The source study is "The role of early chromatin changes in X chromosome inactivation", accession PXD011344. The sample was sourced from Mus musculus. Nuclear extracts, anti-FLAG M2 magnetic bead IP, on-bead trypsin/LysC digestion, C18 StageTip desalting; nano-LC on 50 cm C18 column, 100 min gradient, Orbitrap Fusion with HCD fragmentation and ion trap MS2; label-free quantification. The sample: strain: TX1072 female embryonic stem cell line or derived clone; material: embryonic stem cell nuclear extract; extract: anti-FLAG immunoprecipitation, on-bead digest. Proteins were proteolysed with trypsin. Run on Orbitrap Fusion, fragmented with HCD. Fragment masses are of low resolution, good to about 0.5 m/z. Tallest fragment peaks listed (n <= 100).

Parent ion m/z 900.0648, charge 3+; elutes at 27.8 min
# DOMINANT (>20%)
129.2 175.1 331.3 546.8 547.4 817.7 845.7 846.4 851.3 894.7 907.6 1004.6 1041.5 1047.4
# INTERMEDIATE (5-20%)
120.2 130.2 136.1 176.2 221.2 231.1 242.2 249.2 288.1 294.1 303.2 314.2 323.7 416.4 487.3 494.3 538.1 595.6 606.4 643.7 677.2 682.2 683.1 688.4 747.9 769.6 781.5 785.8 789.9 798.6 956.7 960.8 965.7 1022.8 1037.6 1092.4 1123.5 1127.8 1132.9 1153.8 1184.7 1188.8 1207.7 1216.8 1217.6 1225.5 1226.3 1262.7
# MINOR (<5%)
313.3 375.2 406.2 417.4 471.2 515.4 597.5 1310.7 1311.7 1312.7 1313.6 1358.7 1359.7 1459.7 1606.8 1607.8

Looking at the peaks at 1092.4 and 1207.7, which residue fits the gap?
The gap comes to 115.3. The residue that fits is aspartate (D), residue mass 115.0.

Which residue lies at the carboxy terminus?
Arginine (R)

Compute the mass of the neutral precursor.
2697.173 Da, obtained as 3 × (m/z − 1.00728).

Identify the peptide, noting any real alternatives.
1) FTGSFDDDAEIHRDPYGEEADRR: firm

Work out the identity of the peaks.
y1 at 175.1, y2 at 331.3, y5^2+ at 323.7, y9 at 1092.4, y9^2+ at 546.8, y10 at 1207.7, y15^2+ at 907.6, y16^3+ at 643.7, y17^2+ at 1022.8, y19^2+ at 1153.8, y19^3+ at 769.6, y21^2+ at 1225.5, y21^3+ at 817.7, y22^3+ at 851.3, b2 at 249.2, b14 at 1606.8, b21^2+ at 1184.7, b22^2+ at 1262.7, y2-H2O at 313.3, y2-NH3 at 314.2, y21-H2O^2+ at 1216.8, b2-H2O at 231.1, b3-H2O at 288.1, b4-H2O at 375.2, a2 at 221.2, y11^2+ or y17^3+ at 682.2, y20^3+ or y13-H2O^2+ at 798.6, Y immonium at 136.1, b14 isotope at 1607.8

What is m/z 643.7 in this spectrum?
The peak at m/z 643.7 is the ion y16^3+, which here means the last 16 residues (DAEIHRDPYGEEADRR), charge 3+.